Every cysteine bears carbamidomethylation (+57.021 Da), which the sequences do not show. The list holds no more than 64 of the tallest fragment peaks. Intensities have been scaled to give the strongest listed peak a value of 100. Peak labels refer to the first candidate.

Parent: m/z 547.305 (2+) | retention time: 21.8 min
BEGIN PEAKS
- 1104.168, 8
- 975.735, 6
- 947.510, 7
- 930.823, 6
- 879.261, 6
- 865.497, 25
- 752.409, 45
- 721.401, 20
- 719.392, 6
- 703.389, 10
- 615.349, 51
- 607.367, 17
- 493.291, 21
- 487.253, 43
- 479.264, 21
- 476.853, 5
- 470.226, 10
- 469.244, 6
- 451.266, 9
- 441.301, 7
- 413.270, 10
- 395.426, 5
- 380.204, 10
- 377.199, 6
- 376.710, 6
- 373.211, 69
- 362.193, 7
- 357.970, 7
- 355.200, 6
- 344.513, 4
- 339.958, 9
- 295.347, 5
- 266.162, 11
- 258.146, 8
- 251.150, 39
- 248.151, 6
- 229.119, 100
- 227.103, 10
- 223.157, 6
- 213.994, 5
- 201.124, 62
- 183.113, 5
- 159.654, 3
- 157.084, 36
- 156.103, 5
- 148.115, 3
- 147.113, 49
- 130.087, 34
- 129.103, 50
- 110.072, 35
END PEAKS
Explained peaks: y1 +K 147.113 | y3 +PE 373.211 | y4 +N 487.253 | y5 +K 615.349 | y6 +H 752.409 | y6²⁺ 376.710 | y7 +L 865.497 | b2 +VE 229.119 | b4 +LH 479.264 | b5 +K 607.367 | b6 +N 721.401 | b8 +PE 947.510 | y1-H2O 129.103 | y1-NH3 130.087 | y2-H2O 258.146 | y3-H2O 355.200 | y4-H2O 469.244 | y4-NH3 470.226 | b6-H2O 703.389 | a2 201.124 | a4 451.266 | LH-CO internal 223.157 | PE internal 227.103 | LH internal 251.150 | HK internal 266.162 | HKN internal 380.204 | LHKN internal 493.291 | imm. H 110.072 | y1 isotope 148.115
Rank 1: VELHKNPEK
Certainty: confident, 99%
Next best: n/a
Modified residues: none; Molecular formula: C48H80N14O15; Matched intensity: 83%; Bonds covered: 6 of 8; Source protein: KIF-binding protein (KIFBP, Q96EK5); Organism: Homo sapiens; Precursor neutral mass: 1092.595 Da; Stretches of unproven order: V1-E2, P7-E8

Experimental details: Source organism: Homo sapiens. Digest: trypsin. Fragmented using HCD.